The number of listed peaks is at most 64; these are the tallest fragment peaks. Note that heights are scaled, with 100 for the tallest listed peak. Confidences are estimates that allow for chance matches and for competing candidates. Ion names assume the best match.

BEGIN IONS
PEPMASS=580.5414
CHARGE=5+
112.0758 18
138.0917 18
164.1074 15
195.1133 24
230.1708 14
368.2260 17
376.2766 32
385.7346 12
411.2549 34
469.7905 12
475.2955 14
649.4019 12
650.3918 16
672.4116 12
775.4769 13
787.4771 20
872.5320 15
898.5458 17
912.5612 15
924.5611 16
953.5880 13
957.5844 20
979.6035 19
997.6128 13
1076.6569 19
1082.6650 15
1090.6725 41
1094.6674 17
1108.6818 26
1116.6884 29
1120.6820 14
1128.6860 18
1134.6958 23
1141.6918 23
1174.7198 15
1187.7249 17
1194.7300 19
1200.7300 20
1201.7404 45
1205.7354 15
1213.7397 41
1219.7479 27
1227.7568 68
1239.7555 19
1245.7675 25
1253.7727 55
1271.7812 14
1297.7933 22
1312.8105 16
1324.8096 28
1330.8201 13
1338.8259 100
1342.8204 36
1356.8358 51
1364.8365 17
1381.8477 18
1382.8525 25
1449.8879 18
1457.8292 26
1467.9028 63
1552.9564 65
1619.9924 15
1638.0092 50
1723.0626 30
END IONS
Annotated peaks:
376.2766 → y1 +K(tmt)
1200.7300 → b6
1457.8292 → b8 +QE
1076.6569 → y15-NH3²⁺
230.1708 → intact tag
Peptide: (tmt)-EIEELK(tmt)QELIQAEIQNGVK(tmt)
Estimated confidence: 0.60

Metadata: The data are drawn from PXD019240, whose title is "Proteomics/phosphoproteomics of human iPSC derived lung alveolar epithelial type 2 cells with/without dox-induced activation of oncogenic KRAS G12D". The sample is from Homo sapiens. Recorded for this sample: strain: iPSC line with NKX2-1 GFP and SFTPC tdTomato reporters; material: iPSC-derived alveolar epithelial type 2 cells; genotype: doxycycline-inducible KRAS G12D in AAVS1; extract: whole proteome; tmt mix: doxycycline vs vehicle. The protease here was trypsin. Measured on Q Exactive HF-X. Multiply charged fragments may be listed at their singly charged m/z, since the data were charge-deconvoluted.